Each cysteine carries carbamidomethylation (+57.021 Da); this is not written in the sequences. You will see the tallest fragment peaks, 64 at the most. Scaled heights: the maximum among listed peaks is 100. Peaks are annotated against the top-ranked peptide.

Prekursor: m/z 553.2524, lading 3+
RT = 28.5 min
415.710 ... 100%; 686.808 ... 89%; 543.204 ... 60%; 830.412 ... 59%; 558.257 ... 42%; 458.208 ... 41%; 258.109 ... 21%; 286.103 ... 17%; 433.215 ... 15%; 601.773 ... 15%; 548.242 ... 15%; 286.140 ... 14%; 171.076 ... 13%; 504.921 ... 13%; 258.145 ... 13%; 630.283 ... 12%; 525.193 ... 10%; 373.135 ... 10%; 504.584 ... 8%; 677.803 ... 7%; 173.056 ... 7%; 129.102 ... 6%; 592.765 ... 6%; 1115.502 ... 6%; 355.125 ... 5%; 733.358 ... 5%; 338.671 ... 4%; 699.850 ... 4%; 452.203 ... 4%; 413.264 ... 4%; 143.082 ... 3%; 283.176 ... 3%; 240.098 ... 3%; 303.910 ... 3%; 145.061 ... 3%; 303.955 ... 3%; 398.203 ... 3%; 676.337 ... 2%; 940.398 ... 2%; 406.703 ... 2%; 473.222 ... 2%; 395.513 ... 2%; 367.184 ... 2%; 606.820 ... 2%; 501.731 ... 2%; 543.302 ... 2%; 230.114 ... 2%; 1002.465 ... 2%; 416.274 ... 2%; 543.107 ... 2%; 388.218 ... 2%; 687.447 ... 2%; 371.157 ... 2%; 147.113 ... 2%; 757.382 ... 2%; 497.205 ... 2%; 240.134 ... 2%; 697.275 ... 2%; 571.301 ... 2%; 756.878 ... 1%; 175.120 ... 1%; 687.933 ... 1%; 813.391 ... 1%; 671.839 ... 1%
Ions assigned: 175.120 (y1), 433.215 (y5), 548.242 (y6), 676.337 (y7), 338.671 (y7++), 733.358 (y8), 367.184 (y8++), 830.412 (y9), 415.710 (y9++), 473.222 (y10++), 1002.465 (y11), 501.731 (y11++), 1115.502 (y12), 558.257 (y12++), 601.773 (y13++), 630.283 (y14++), 686.808 (y15++), 458.208 (y15+++), 173.056 (b2), 286.140 (b3), 813.391 (y9-NH3), 406.703 (y9-H2O++), 592.765 (y13-H2O++), 677.803 (y15-H2O++), 145.061 (a2), 258.145 (a3), 143.082 (internal P(ox)G-CO), 171.076 (internal P(ox)G), 240.098 (internal P(ox)GS-H2O), 258.109 (internal P(ox)GS), 283.176 (internal PGK), 286.103 (internal P(ox)GD), 371.157 (internal P(ox)GSP(ox)), 373.135 (internal SP(ox)GD), 398.203 (internal DPGK), 543.204 (internal P(ox)GSP(ox)GD)
Sequence: DGIP(ox)GSP(ox)GDPGKDGGSGR
How sure: highly likely
PTMs: oxidation on P4 and oxidation on P7
Formula: C65H104N22O29
Calculated monoisotopic mass: 1656.7340 Da
Precursor mass error: +0.9 ppm
Share of listed intensity explained: 87%
Bonds covered: 13 of 17
Protein's organism: Mus musculus
Precursor neutral mass: 1656.735 Da

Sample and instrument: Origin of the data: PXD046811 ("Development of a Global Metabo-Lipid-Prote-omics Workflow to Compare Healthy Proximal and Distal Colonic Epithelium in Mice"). The biological source of the sample is Mus musculus. Recorded for this sample: genotype: wild type; health: healthy. Protein cleavage by trypsin. Fragmentation: HCD; instrument: Q Exactive HF-X.